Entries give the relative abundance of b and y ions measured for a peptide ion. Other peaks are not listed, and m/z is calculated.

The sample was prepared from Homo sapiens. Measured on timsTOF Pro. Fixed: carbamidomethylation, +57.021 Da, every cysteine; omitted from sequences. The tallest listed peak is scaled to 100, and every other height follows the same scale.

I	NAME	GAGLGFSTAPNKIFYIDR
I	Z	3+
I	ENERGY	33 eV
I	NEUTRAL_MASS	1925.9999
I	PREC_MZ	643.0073
# Ion m/z;I(rel);annotation
534.795;100;y8 2+
551.288;7;b12 2+
566.293;70;y4
583.322;65;y9 2+
669.364;60;y11 2+
691.341;36;b8
712.880;83;y12 2+
713.362;71;y5
786.414;7;y13 2+
814.925;86;y14 2+
826.446;42;y6
899.978;70;y16 2+
1068.584;66;y8
1165.636;27;y9
1337.721;48;y11

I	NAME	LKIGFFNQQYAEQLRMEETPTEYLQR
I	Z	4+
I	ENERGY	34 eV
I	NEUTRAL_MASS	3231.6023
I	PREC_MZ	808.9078
# Ion m/z;I(rel);annotation
355.270;88;b3
453.738;96;y7 2+
474.769;70;b8 2+
504.261;91;y8 2+
559.360;46;b5
579.325;92;y4
708.367;76;y5
720.370;76;b12 2+
776.875;100;y12 2+
809.415;72;y6
820.472;84;b7
897.446;90;y14 2+
906.468;52;y7
961.967;57;y15 2+
984.512;82;b16 2+
997.486;88;y16 2+
1079.018;39;y17 2+
1113.554;87;b18 2+
1143.047;74;y18 2+
1164.078;89;b19 2+
1207.076;42;y19 2+
1239.652;47;b10
1327.650;46;b22 2+
1409.181;8;b23 2+

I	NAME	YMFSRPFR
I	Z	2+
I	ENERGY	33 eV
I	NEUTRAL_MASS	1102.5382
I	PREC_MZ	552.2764
# Ion m/z;I(rel);annotation
295.111;96;b2
419.240;84;y3
442.180;62;b3
662.373;91;y5
685.313;100;b5
782.365;18;b6
809.442;25;y6
929.434;39;b7
940.482;52;y7

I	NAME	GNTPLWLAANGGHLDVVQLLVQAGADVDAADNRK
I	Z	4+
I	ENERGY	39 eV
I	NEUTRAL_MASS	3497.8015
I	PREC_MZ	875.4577
# Ion m/z;I(rel);annotation
417.257;94;y3
483.256;9;b5
532.284;76;y4
669.336;70;b6
674.358;100;y6
782.420;48;b7
789.385;48;y7
1131.539;56;y11
1202.633;92;y23 2+

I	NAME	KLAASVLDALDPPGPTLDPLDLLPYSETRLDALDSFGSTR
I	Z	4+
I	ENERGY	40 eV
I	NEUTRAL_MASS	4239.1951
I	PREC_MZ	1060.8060
# Ion m/z;I(rel);annotation
435.258;31;b9 2+
549.314;47;b11 2+
597.840;56;b12 2+
669.344;75;y12 2+
674.877;93;b14 2+
683.445;30;b7
798.472;83;b8
830.469;72;b17 2+
869.509;37;b9
887.983;59;b18 2+
982.593;45;b10
1097.620;43;b11
1128.561;100;y20 2+
1233.629;63;y22 2+
1291.143;34;y23 2+
1347.685;64;y24 2+

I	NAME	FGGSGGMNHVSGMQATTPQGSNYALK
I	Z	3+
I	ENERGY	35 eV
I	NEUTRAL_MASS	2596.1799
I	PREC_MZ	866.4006
# Ion m/z;I(rel);annotation
205.097;15;b2
489.256;100;y9 2+
539.780;51;y10 2+
610.253;24;b13 2+
709.801;82;b15 2+
923.404;38;b19 2+
944.404;17;b10
945.462;33;y18 2+
977.505;37;y9
1078.553;22;y10
1125.026;23;y22 2+
1179.600;19;y11
1197.052;37;y24 2+
1219.498;5;b13
1347.557;13;b14